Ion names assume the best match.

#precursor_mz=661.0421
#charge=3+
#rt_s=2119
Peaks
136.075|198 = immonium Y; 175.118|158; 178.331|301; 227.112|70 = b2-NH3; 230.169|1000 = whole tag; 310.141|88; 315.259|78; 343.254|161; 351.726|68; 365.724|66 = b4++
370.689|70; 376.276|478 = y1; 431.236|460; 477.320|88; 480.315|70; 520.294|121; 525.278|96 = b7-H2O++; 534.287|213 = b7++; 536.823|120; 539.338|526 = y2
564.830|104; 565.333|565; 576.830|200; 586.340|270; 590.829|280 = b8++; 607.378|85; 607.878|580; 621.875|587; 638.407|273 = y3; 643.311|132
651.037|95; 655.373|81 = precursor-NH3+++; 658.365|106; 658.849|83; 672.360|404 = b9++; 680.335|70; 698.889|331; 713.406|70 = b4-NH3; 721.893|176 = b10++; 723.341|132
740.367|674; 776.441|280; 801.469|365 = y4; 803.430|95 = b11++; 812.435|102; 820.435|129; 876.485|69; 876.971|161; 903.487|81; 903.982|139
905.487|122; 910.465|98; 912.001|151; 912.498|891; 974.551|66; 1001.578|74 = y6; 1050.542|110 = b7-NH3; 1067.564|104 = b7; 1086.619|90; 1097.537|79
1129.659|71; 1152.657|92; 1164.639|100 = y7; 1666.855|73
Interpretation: SRK[TMT6plex]ESYSIYVYK[TMT6plex] (prob. 0.99)
Molecular formula: C86[13C]8H147N19[15N]2O25 | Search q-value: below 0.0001 | Measured neutral mass: 1980.104 Da | Residues whose order the peaks leave open: S1-E4

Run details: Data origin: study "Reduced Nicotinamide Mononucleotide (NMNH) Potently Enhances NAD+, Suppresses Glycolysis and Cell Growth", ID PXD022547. Material from Homo sapiens was analysed. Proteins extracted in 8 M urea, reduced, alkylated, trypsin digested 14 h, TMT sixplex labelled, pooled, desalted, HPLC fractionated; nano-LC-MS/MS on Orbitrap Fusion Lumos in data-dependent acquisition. The sample: material: cultured cells. Proteins were subjected to digestion with trypsin. Instrument and fragmentation method: Orbitrap Fusion Lumos, HCD.